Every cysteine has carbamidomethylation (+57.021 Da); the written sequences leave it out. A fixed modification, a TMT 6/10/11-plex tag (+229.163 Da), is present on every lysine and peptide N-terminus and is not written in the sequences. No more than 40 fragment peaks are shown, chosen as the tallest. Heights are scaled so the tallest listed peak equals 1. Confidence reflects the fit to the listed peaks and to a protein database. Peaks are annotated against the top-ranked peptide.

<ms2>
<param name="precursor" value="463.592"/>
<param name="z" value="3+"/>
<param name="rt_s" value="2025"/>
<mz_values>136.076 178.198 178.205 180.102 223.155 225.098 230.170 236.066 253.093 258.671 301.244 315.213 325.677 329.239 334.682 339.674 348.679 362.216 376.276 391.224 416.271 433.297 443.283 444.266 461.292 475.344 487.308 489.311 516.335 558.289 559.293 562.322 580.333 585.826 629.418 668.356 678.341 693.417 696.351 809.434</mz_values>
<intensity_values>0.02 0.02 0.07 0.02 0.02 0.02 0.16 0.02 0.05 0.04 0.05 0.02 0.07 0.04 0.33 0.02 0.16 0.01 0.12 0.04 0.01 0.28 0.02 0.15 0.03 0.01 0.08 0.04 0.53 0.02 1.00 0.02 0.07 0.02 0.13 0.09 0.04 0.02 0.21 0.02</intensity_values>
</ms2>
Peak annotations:
- 376.276: y1 +K
- 433.297: y2 +G
- 580.333: y3 +M[Oxidation]
- 693.417: y4 +L
- 329.239: b1 +V
- 444.266: b2 +D
- 559.293: b3 +D
- 696.351: b4 +H
- 348.679: b4^2
- 809.434: b5 +L
- 516.335: y3-CH4SO
- 562.322: y3-H2O
- 629.418: y4-CH4SO
- 678.341: b4-H2O
- 339.674: b4-H2O^2
- 301.244: a1
- 416.271: a2
- 668.356: a4
- 225.098: DH-CO internal
- 253.093: DH internal
- 230.170: cleaved tag
Possible identities:
1. VDDHLM[Oxidation]GK (99%)
Chemical formula: C54[13C]8H103N13[15N]2O18S
Share of listed intensity explained: 78%
Measured neutral mass: 1387.754 Da
Order not fixed by the main ion series: none

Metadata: The sample under study is from Mus musculus. Sample conditions: run type: fraction series; material: liver; genotype: Hlcs floxed; time: 24 h fasted; tmt mix: eGFP-injected control and iCre-injected Hlcs liver knockout; fraction: 14. The proteins were cleaved with trypsin. Instrument: Orbitrap Fusion Lumos (fragmentation by HCD).